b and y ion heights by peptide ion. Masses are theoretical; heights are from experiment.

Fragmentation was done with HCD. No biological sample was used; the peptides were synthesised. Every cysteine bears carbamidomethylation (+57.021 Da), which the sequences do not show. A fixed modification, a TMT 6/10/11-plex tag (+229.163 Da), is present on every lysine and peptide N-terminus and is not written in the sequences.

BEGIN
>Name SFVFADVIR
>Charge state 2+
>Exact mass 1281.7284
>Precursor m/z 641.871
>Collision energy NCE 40
| m/e | Relative | annotation |
| ---: | ---: | ---: |
| 175.1190 | 100 | y1 |
| 288.2030 | 11 | y2 |
| 317.2022 | 36 | b1 |
| 387.2714 | 97 | y3 |
| 464.2707 | 36 | b2 |
| 502.2984 | 7 | y4 |
| 563.3391 | 58 | b3 |
| 573.3355 | 7 | y5 |
| 710.4075 | 31 | b4 |
| 720.4039 | 13 | y6 |
| 781.4446 | 12 | b5 |
| 819.4723 | 10 | y7 |
| 896.4716 | 85 | b6 |
| 966.5407 | 10 | y8 |
| 995.5400 | 9 | b7 |
END

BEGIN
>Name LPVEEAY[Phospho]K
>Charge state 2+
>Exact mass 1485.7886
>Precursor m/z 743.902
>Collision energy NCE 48
| m/e | Relative | annotation |
| ---: | ---: | ---: |
| 343.2543 | 100 | b1 |
| 376.2757 | 52 | y1 |
| 440.3070 | 13 | b2 |
| 619.3054 | 17 | y2 |
| 668.4180 | 10 | b4 |
| 690.3425 | 17 | y3 |
| 797.4606 | 4 | b5 |
| 819.3851 | 2 | y4 |
| 948.4277 | 2 | y5 |
| 1144.5488 | 4 | y7 |
END

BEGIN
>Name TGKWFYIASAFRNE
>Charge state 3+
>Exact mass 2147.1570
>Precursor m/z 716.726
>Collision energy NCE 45
| m/e | Relative | annotation |
| ---: | ---: | ---: |
| 148.0604 | 8 | y1 |
| 262.1034 | 14 | y2 |
| 283.1401 | 14 | y4++ |
| 331.2179 | 30 | b1 |
| 373.2523 | 32 | b3++ |
| 388.2393 | 13 | b2 |
| 418.2045 | 14 | y3 |
| 466.2919 | 55 | b4++ |
| 539.8261 | 100 | b5++ |
| 565.2729 | 9 | y4 |
| 621.3578 | 86 | b6++ |
| 636.3100 | 13 | y5 |
| 677.8998 | 38 | b7++ |
| 713.4184 | 21 | b8++ |
| 723.3420 | 17 | y6 |
| 756.9344 | 15 | b9++ |
| 794.3792 | 28 | y7 |
| 907.4632 | 18 | y8 |
| 909.4805 | 4 | y13++ |
| 1070.5265 | 16 | y9 |
| 1078.6450 | 3 | b5 |
| 1217.5950 | 9 | y10 |
| 1403.6743 | 4 | y11 |
END

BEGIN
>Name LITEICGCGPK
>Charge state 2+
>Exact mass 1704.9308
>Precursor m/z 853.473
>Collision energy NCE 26
| m/e | Relative | annotation |
| ---: | ---: | ---: |
| 343.2543 | 99 | b1 |
| 376.2757 | 13 | y1 |
| 454.2200 | 2 | y6++ |
| 456.3383 | 100 | b2 |
| 473.3285 | 43 | y2 |
| 530.3500 | 50 | y3 |
| 557.3860 | 32 | b3 |
| 625.8072 | 2 | y9++ |
| 682.3492 | 4 | y10++ |
| 686.4286 | 78 | b4 |
| 690.3806 | 19 | y4 |
| 747.4021 | 56 | y5 |
| 799.5127 | 70 | b5 |
| 907.4327 | 92 | y6 |
| 959.5433 | 36 | b6 |
| 1016.5648 | 13 | b7 |
| 1020.5168 | 57 | y7 |
| 1149.5593 | 31 | y8 |
| 1176.5955 | 24 | b8 |
| 1233.6169 | 24 | b9 |
| 1250.6071 | 85 | y9 |
| 1330.6697 | 2 | b10 |
| 1363.6912 | 60 | y10 |
END

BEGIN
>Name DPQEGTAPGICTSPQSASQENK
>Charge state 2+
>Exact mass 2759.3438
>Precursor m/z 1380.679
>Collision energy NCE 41
| m/e | Relative | annotation |
| ---: | ---: | ---: |
| 345.1971 | 100 | b1 |
| 376.2757 | 19 | y1 |
| 442.2499 | 6 | b2 |
| 490.3187 | 26 | y2 |
| 570.3085 | 17 | b3 |
| 619.3613 | 13 | y3 |
| 699.3511 | 20 | b4 |
| 747.4199 | 8 | y4 |
| 756.3726 | 17 | b5 |
| 834.4518 | 15 | y5 |
| 857.4202 | 26 | b6 |
| 905.4890 | 7 | y6 |
| 928.4573 | 18 | b7 |
| 992.5210 | 10 | y7 |
| 1082.5316 | 4 | b9 |
| 1120.5796 | 2 | y8 |
| 1195.6156 | 2 | b10 |
| 1217.6323 | 13 | y9 |
| 1304.6644 | 3 | y10 |
| 1405.7120 | 1 | y11 |
| 1565.7427 | 1 | y12 |
END

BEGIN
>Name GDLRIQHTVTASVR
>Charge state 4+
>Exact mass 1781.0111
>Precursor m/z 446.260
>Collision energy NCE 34
| m/e | Relative | annotation |
| ---: | ---: | ---: |
| 175.1190 | 19 | y1 |
| 274.1874 | 4 | y2 |
| 287.1917 | 2 | b1 |
| 336.2055 | 4 | b4++ |
| 350.5400 | 9 | b7+++ |
| 361.2194 | 21 | y3 |
| 384.2225 | 12 | b8+++ |
| 392.7476 | 2 | b5++ |
| 402.2186 | 100 | b2 |
| 432.2565 | 30 | y4 |
| 456.7769 | 36 | b6++ |
| 460.9405 | 4 | y12+++ |
| 515.3027 | 6 | b3 |
| 525.3063 | 44 | b7++ |
| 533.3042 | 94 | y5 |
| 575.8301 | 13 | b8++ |
| 625.3644 | 3 | b9++ |
| 632.3726 | 23 | y6 |
| 634.3651 | 2 | y11++ |
| 733.4203 | 6 | y7 |
END

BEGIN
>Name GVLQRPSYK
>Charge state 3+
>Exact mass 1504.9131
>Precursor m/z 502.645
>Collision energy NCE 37
| m/e | Relative | annotation |
| ---: | ---: | ---: |
| 270.1732 | 1 | y2++ |
| 287.1917 | 9 | b1 |
| 362.2156 | 16 | y4++ |
| 376.2757 | 26 | y1 |
| 386.2601 | 44 | b2 |
| 392.2556 | 49 | b5++ |
| 440.2661 | 4 | y5++ |
| 484.2979 | 3 | b7++ |
| 499.3441 | 57 | b3 |
| 504.2954 | 6 | y6++ |
| 539.3391 | 25 | y2 |
| 560.8375 | 10 | y7++ |
| 565.8296 | 3 | b8++ |
| 610.3716 | 7 | y8++ |
| 626.3711 | 33 | y3 |
| 627.4027 | 29 | b4 |
| 723.4238 | 100 | y4 |
| 783.5038 | 2 | b5 |
END

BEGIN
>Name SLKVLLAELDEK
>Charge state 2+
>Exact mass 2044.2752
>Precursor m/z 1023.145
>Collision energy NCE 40
| m/e | Relative | annotation |
| ---: | ---: | ---: |
| 317.2022 | 28 | b1 |
| 376.2757 | 64 | y1 |
| 430.2863 | 20 | b2 |
| 505.3183 | 100 | y2 |
| 556.8940 | 9 | b6++ |
| 592.4125 | 5 | b7++ |
| 620.3453 | 21 | y3 |
| 656.9338 | 9 | b8++ |
| 733.4293 | 23 | y4 |
| 770.9894 | 4 | b10++ |
| 787.5442 | 100 | b3 |
| 808.5054 | 5 | y10++ |
| 862.4719 | 17 | y5 |
| 865.0474 | 6 | y11++ |
| 886.6126 | 68 | b4 |
| 933.5090 | 31 | y6 |
| 999.6967 | 66 | b5 |
| 1046.5931 | 21 | y7 |
| 1112.7808 | 43 | b6 |
| 1159.6771 | 22 | y8 |
| 1183.8179 | 27 | b7 |
| 1258.7456 | 11 | y9 |
| 1312.8605 | 24 | b8 |
| 1425.9445 | 6 | b9 |
| 1540.9714 | 18 | b10 |
| 1670.0140 | 4 | b11 |
END

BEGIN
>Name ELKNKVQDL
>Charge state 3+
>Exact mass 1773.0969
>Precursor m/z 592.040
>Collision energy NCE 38
| m/e | Relative | annotation |
| ---: | ---: | ---: |
| 359.2128 | 100 | b1 |
| 415.2810 | 33 | b3++ |
| 472.2969 | 67 | b2 |
| 650.9315 | 33 | b5++ |
| 651.9109 | 33 | y7++ |
| 708.4529 | 100 | y8++ |
END

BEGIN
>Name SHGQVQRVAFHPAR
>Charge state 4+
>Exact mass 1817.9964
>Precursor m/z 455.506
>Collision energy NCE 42
| m/e | Relative | annotation |
| ---: | ---: | ---: |
| 172.1080 | 16 | y3++ |
| 175.1190 | 79 | y1 |
| 227.6342 | 24 | b2++ |
| 240.6375 | 4 | y4++ |
| 246.1561 | 25 | y2 |
| 256.1450 | 6 | b3++ |
| 317.2022 | 22 | b1 |
| 320.1742 | 16 | b4++ |
| 341.5280 | 9 | b7+++ |
| 343.2088 | 100 | y3 |
| 369.7084 | 4 | b5++ |
| 374.5508 | 2 | b8+++ |
| 433.7377 | 5 | b6++ |
| 454.2611 | 11 | b2 |
| 480.2677 | 11 | y4 |
| 511.2826 | 13 | b3 |
| 511.7883 | 30 | b7++ |
| 541.3043 | 5 | y9++ |
| 561.3225 | 19 | b8++ |
| 590.8385 | 8 | y10++ |
| 596.8411 | 36 | b9++ |
| 627.3362 | 6 | y5 |
| 639.3412 | 9 | b4 |
| 670.3752 | 10 | b10++ |
| 683.3785 | 11 | y12++ |
| 698.3733 | 7 | y6 |
| 738.4096 | 5 | b5 |
| 797.4417 | 5 | y7 |
END

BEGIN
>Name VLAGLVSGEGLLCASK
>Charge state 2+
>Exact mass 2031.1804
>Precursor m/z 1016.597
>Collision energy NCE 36
| m/e | Relative | annotation |
| ---: | ---: | ---: |
| 329.2386 | 100 | b1 |
| 376.2757 | 47 | y1 |
| 442.3227 | 67 | b2 |
| 463.3078 | 31 | y2 |
| 513.3598 | 44 | b3 |
| 534.3448 | 23 | y3 |
| 570.3813 | 75 | b4 |
| 683.4653 | 50 | b5 |
| 694.3755 | 31 | y4 |
| 782.5338 | 23 | b6 |
| 807.4596 | 18 | y5 |
| 869.5658 | 7 | b7 |
| 920.5436 | 6 | y6 |
| 926.5872 | 3 | b8 |
| 977.5651 | 15 | y7 |
END

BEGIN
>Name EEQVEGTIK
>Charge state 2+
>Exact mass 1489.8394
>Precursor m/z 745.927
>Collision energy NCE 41
| m/e | Relative | annotation |
| ---: | ---: | ---: |
| 359.2128 | 61 | b1 |
| 376.2757 | 92 | y1 |
| 488.2554 | 75 | b2 |
| 489.3598 | 36 | y2 |
| 590.4075 | 18 | y3 |
| 616.3140 | 100 | b3 |
| 647.4290 | 67 | y4 |
| 715.3824 | 55 | b4 |
| 776.4716 | 55 | y5 |
| 844.4250 | 45 | b5 |
| 875.5400 | 26 | y6 |
| 901.4465 | 23 | b6 |
| 1002.4941 | 42 | b7 |
| 1003.5985 | 8 | y7 |
| 1115.5781 | 14 | b8 |
| 1132.6411 | 16 | y8 |
END

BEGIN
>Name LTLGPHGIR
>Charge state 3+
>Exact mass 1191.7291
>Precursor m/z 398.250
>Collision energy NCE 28
| m/e | Relative | annotation |
| ---: | ---: | ---: |
| 175.1190 | 38 | y1 |
| 241.6453 | 35 | y4++ |
| 288.2030 | 8 | y2 |
| 290.1717 | 35 | y5++ |
| 318.6824 | 31 | y6++ |
| 343.2543 | 29 | b1 |
| 345.2245 | 72 | y3 |
| 375.2245 | 9 | y7++ |
| 424.7632 | 8 | b6++ |
| 425.7483 | 9 | y8++ |
| 444.3019 | 56 | b2 |
| 453.2740 | 8 | b7++ |
| 482.2834 | 70 | y4 |
| 557.3860 | 27 | b3 |
| 579.3362 | 22 | y5 |
| 614.4075 | 100 | b4 |
| 636.3576 | 28 | y6 |
| 850.4894 | 12 | y8 |
END